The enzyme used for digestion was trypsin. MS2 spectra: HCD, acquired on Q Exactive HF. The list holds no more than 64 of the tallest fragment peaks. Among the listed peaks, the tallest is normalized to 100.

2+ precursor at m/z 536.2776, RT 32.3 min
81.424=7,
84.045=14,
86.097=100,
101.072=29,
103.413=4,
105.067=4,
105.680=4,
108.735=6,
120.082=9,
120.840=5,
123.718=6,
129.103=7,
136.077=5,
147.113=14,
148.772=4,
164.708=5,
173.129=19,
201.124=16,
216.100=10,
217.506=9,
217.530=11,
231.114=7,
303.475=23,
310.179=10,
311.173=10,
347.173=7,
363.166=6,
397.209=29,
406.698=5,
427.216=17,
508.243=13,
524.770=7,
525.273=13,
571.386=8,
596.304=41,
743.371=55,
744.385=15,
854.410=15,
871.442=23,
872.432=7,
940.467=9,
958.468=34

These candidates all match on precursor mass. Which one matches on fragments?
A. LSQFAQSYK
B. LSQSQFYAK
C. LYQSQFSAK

Answer: A
The matched b and y ions number 9 for A, 6 for B and 3 for C.

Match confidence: very high
Peaks accounted for:
- imm L/I, 86.097
- y6, 743.371
- y5, 596.304
- y8, 958.468
- y3, 397.209
- imm Q, 101.072
- y7, 871.442
- a2, 173.129
- y7-18^2, 427.216
- b2, 201.124
- y7-17, 854.410
- imm Q-17, 84.045
- y1, 147.113
- y4, 525.273
- y4-17, 508.243
- y2, 310.179
- b3-18, 311.173
- int. SQ, 216.100
- imm F, 120.082
- y8-18, 940.467
- int. QFA, 347.173
- y1-18, 129.103
- int. SQF, 363.166
- imm Y, 136.077